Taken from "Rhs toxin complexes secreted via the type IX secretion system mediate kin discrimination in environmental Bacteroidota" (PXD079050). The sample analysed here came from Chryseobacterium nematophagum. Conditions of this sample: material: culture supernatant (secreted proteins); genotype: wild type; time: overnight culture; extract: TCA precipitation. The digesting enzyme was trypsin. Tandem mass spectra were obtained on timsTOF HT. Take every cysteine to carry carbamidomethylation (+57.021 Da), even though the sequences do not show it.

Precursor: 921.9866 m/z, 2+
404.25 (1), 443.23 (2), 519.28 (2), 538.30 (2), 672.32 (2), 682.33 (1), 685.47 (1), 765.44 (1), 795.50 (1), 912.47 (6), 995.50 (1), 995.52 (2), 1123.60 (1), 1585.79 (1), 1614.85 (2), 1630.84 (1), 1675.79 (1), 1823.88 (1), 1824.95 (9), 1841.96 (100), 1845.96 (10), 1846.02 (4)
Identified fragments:
  404.25 y4
  519.28 y5
  682.33 y6
  995.50 y9
  1123.60 y10
  1614.85 y14
  443.23 b4
  538.30 b5-H2O
  912.47 precursor-H2O^2+
  1841.96 precursor
What it could be: {"NLNTIYKAEIYDLSGK selected as M+1": "90%"}
Mods: none
Molecular formula: C83H132N20O27